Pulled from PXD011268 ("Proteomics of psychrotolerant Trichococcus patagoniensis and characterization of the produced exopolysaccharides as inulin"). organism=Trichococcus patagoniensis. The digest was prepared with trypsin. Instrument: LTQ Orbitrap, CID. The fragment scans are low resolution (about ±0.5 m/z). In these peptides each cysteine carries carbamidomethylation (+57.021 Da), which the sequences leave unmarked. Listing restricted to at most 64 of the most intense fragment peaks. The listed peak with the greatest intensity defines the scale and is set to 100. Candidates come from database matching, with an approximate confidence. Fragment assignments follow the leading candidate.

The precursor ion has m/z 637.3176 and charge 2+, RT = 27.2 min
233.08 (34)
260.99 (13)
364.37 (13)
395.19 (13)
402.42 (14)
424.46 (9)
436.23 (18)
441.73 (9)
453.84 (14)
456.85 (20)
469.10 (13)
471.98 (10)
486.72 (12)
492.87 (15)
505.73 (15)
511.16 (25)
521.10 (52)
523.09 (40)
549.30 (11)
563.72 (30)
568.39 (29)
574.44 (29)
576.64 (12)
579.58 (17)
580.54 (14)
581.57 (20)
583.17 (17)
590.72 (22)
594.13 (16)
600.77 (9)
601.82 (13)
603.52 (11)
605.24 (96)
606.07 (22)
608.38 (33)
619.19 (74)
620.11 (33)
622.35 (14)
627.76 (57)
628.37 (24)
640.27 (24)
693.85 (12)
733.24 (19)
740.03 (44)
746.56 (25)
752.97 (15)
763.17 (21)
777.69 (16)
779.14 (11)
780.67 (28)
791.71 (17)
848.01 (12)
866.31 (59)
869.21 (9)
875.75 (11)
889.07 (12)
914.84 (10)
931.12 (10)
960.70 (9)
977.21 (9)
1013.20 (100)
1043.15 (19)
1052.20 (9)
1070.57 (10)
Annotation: [(233.08, "a2"), (260.99, "b2"), (511.16, "y5"), (521.10, "b4"), (563.72, "y10 2+"), (628.37, "parent-H2O 2+"), (640.27, "y6"), (763.17, "b6"), (866.31, "y8"), (1013.20, "y9")]
Best candidate: M[+15.9949]IM[+15.9949]LIESGYGK
Estimated confidence: 99%
Also possible: none in contention
Mods: oxidation on M1 and oxidation on M3 | Bond coverage: 6 of 10 | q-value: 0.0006 | Taxon: Trichococcus patagoniensis | Stretches of unproven order: S7-K11